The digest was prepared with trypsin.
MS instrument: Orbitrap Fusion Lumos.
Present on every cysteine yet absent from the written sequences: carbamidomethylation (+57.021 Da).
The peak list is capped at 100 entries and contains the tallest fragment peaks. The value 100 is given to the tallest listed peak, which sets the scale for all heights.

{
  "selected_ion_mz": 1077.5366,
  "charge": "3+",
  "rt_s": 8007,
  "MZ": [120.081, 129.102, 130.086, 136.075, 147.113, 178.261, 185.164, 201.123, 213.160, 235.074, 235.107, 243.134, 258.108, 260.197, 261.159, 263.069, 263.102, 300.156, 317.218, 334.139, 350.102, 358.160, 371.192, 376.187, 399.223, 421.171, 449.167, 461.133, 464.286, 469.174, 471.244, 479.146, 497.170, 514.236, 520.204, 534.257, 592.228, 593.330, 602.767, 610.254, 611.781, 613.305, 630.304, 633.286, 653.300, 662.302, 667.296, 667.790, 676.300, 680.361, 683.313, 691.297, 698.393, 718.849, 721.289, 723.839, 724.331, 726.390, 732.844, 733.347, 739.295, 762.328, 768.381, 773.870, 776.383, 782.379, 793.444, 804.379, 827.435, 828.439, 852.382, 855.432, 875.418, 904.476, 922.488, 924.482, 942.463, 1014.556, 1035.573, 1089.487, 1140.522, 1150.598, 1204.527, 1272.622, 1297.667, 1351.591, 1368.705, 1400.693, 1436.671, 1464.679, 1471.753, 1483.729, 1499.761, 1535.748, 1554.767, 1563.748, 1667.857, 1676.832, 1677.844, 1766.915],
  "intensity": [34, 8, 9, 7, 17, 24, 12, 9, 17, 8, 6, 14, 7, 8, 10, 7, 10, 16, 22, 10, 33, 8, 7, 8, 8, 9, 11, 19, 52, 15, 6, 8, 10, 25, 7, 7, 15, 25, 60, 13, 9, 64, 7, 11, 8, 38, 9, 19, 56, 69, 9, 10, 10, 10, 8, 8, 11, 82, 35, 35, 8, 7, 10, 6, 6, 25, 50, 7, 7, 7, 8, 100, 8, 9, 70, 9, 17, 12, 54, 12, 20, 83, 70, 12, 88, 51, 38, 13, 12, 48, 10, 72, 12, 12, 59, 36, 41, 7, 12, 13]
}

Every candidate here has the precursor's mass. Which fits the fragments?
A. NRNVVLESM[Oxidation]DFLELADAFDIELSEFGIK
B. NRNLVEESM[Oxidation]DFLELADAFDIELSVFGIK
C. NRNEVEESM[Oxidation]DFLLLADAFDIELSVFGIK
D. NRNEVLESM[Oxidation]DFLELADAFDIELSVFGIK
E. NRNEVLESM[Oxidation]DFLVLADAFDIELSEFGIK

Answer: E
Ion matches (b and y): 18 for A, 15 for B, 6 for C, 17 for D and 30 for E.

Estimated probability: 0.99
Identified fragments: {"imm. F": 120.08, "y1-H2O": 129.10, "y1-NH3": 130.09, "y1": 147.11, "int VL-CO": 185.16, "int LS": 201.12, "int VL": 213.16, "int SM[Oxidation]": 235.07, "int DF-CO": 235.11, "int LE": 243.13, "int ADA": 258.11, "y2": 260.20, "int FL": 261.16, "int M[Oxidation]D": 263.07, "int DF": 263.10, "int LAD": 300.16, "y3": 317.22, "int DAF": 334.14, "int SM[Oxidation]D": 350.10, "int DIE": 358.16, "int LADA": 371.19, "int DFL": 376.19, "int VLAD": 399.22, "int SEFG": 421.17, "int DAFD": 449.17, "y4": 464.29, "int EVLE": 471.24, "int ESM[Oxidation]D": 479.15, "int SM[Oxidation]DF": 497.17, "b4": 514.24, "y5": 593.33, "b10++": 602.77, "b5": 613.31, "b11-H2O++": 667.30, "b11-NH3++": 667.79, "b11++": 676.30, "y6": 680.36, "a6": 698.39, "b12-H2O++": 723.84, "b12-NH3++": 724.33, "b6": 726.39, "b12++": 732.84, "b12++ isotope": 733.35, "b13-NH3++": 773.87, "b13++": 782.38, "y7": 793.44, "a7": 827.44, "a7 isotope": 828.44, "b7": 855.43, "y8-H2O": 904.48, "y8": 922.49, "b8": 942.46, "y9": 1035.57, "b10-CH4SO": 1140.52, "y10": 1150.60, "b10": 1204.53, "y11": 1297.67, "b11": 1351.59, "y12": 1368.71, "b12": 1464.68, "y13": 1483.73, "a13": 1535.75, "y14": 1554.77, "b13": 1563.75, "y15": 1667.86, "b14": 1676.83, "b14 isotope": 1677.84, "y16": 1766.92}